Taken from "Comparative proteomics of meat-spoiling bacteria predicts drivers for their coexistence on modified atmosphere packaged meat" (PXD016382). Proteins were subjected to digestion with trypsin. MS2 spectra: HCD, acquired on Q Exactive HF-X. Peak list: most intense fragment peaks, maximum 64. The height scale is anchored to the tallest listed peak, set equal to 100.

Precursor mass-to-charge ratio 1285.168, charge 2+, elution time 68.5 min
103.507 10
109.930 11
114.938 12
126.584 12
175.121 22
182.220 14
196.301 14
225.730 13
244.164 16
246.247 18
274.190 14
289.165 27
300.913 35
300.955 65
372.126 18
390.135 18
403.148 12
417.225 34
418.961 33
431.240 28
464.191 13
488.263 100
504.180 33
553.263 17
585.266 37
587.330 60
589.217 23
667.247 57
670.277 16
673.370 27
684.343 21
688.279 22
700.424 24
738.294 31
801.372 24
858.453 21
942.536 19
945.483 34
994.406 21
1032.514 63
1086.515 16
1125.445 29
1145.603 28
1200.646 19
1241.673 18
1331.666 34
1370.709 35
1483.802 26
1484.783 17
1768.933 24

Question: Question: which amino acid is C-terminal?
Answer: Arginine, written R.

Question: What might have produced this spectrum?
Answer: DADTGEVLGDLLENGQELLVAQGGR
Est. probability: 0.90

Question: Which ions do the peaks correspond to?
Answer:
y1: 175.12
y3: 289.17
b4: 403.15
y4: 417.23
y5: 488.26
y6: 587.33
b6: 589.22
b7-H2O: 670.28
b7: 688.28
y7: 700.42
b8: 801.37
y9: 942.54
b11: 1086.52
y12: 1241.67
y13: 1370.71
y14: 1483.80
y17: 1768.93

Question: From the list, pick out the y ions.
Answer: y1, y3, y4, y5, y6, y7, y9, y12, y13, y14 and y17.